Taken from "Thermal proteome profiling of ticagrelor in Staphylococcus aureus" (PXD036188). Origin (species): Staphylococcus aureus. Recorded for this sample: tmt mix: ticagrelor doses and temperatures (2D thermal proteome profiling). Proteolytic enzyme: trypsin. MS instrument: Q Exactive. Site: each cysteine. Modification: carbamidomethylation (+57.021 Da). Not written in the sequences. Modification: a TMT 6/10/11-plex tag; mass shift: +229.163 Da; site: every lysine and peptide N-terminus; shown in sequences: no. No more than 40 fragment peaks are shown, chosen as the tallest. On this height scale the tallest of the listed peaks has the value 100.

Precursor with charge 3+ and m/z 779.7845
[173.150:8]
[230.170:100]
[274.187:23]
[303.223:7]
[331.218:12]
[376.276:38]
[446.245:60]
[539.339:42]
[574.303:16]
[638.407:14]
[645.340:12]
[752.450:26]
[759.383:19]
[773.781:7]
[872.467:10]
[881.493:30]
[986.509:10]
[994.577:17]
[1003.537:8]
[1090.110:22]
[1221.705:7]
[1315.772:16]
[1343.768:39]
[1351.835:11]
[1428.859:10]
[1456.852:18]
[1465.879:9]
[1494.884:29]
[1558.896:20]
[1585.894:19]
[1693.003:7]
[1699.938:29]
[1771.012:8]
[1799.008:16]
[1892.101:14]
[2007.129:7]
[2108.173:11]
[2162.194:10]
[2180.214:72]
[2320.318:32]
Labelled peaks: y1 +K (376.28), y2 +Y (539.34), y3 +V (638.41), y4 +N (752.45), y5 +E (881.49), y6 +I (994.58), y7 +K (1351.84), y8 +N (1465.88), y10 +NL (1693.00), y12 +QA (1892.10), y13 +D (2007.13), b1 +T (331.22), b2 +D (446.25), b3 +Q (574.30), b4 +A (645.34), b5 +N (759.38), b6 +L (872.47), b7 +N (986.51), b8 +K (1343.77), b9 +I (1456.85), b10 +E (1585.89), b11 +N (1699.94), b12 +V (1799.01), a1 (303.22), a8 (1315.77), a9 (1428.86), a12 (1771.01), precursor-H2O 3+ (773.78), intact tag (230.17)
Suggested sequence: TDQANLNKIENVYK
How sure: secure, 99%
Lower-ranked matches: none
Elemental formula: C95[13C]12H176N23[15N]3O31; Precursor error: +0.4 ppm; Bonds covered: 13 of 13; From protein: Probable CtpA-like serine protease (SAV1420, Q99U67); Taxon: Staphylococcus aureus; Observed mass: 2336.332 Da; Order not shown by the fragments: none